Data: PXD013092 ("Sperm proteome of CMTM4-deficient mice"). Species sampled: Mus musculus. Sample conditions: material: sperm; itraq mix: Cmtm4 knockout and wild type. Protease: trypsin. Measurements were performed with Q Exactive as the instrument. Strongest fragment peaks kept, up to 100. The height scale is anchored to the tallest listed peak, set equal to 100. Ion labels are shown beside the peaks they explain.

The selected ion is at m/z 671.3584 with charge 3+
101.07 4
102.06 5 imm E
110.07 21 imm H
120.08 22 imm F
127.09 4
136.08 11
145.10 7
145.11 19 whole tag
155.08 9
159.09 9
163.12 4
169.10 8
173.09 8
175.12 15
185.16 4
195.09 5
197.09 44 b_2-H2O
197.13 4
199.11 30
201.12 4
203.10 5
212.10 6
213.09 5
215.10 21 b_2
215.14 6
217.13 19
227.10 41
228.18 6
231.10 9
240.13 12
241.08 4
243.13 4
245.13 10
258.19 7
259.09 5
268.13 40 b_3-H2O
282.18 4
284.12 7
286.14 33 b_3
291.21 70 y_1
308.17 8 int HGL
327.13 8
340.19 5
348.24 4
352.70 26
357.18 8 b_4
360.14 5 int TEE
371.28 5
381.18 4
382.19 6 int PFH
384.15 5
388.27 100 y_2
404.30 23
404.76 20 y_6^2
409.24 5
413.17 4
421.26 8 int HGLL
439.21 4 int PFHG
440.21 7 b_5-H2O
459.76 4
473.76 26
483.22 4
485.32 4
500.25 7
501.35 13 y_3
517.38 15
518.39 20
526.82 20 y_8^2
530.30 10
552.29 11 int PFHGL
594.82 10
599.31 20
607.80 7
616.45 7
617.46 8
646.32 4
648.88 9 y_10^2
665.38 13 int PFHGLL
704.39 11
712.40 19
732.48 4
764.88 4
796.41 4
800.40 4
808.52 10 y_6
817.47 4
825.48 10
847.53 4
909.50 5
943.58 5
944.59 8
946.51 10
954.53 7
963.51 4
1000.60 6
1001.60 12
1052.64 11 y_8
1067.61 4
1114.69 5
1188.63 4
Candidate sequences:
- (+42.01)-ATAATEEPFPFHGLLPK(+144.10)	high
Precursor mass error: -0.1 ppm; Share of listed intensity explained: 45%; Bonds covered: 9 of 16; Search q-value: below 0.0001; Precursor neutral mass: 2011.053 Da; Order not fixed by the main ion series: A1-T2, T5-E7, P8-F9, P10-F11, H12-L14